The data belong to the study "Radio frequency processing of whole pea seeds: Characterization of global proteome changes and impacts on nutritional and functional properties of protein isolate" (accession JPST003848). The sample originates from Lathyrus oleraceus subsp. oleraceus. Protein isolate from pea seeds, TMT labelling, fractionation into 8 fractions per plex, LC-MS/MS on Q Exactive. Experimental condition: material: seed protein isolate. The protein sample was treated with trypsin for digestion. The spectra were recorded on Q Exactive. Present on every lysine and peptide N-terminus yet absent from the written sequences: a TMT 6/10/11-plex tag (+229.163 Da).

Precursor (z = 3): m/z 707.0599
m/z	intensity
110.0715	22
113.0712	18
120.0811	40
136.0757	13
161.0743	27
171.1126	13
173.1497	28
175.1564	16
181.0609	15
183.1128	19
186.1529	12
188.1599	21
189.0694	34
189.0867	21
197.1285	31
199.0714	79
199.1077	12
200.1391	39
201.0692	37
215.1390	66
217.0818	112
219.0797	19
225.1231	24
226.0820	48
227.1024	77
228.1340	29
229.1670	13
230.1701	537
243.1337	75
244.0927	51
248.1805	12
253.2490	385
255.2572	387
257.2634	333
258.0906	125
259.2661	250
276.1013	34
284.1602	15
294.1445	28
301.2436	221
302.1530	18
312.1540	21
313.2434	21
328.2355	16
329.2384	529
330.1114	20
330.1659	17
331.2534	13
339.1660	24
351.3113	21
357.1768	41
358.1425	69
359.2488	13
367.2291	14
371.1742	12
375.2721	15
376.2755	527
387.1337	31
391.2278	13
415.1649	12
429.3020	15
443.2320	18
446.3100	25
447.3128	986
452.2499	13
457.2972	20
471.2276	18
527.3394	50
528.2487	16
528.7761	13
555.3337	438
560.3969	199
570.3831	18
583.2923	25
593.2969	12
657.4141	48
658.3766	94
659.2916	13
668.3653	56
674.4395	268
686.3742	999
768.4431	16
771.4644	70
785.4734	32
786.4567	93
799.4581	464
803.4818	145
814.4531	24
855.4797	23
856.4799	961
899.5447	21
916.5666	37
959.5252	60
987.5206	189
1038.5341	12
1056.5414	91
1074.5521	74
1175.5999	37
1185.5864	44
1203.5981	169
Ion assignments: 376.2755 -> y1, 447.3128 -> y2, 560.3969 -> y3, 674.4395 -> y4, 803.4818 -> y5, 916.5666 -> y6, 329.2384 -> b1, 555.3337 -> b3, 686.3742 -> b4, 799.4581 -> b5, 856.4799 -> b6, 987.5206 -> b7, 1074.5521 -> b8, 1203.5981 -> b9, 359.2488 -> y1-NH3, 429.3020 -> y2-H2O, 657.4141 -> y4-NH3, 785.4734 -> y5-H2O, 786.4567 -> y5-NH3, 899.5447 -> y6-NH3, 668.3653 -> b4-H2O, 1056.5414 -> b8-H2O, 1185.5864 -> b9-H2O, 301.2436 -> a1, 527.3394 -> a3, 658.3766 -> a4, 771.4644 -> a5, 959.5252 -> a7, 1175.5999 -> a9, 161.0743 -> GM-CO internal, 171.1126 -> IG internal, 189.0694 -> GM internal, 189.0867 -> SE-CO internal, 199.0714 -> SE-H2O internal, 199.1077 -> PE-CO internal, 200.1391 -> NL-CO internal, 201.0692 -> MS-H2O internal, 215.1390 -> EL-CO internal, 217.0818 -> SE internal, 219.0797 -> MS internal, 225.1231 -> EL-H2O internal, 226.0820 -> EN-H2O internal, 227.1024 -> PE internal, 228.1340 -> NL internal, 243.1337 -> EL internal, 244.0927 -> EN internal, 258.0906 -> GMS-H2O internal, 276.1013 -> GMS internal, 302.1530 -> MIG internal, 312.1540 -> SEL-H2O internal, 330.1659 -> SEL internal, 339.1660 -> LEN-H2O internal, 357.1768 -> LEN internal, 358.1425 -> PEM internal, 471.2276 -> PEMI internal, 528.2487 -> PEMIG internal, 659.2916 -> PEMIGM internal, 230.1701 -> cleaved tag
Putative peptide: VPEMIGMSELENLAK
Match confidence: 0.99
Mods: only the fixed ones
Molecular formula: C87[13C]8H161N19[15N]2O28S2
Monoisotopic mass: 2118.1470 Da
Precursor mass error: +5.1 ppm
Bond coverage: 13 of 14
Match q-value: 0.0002
Protein: Oil body-associated protein 2A (KIW84_015179, A0A9D5BQ22)
Residues the ladder does not order: P2-E3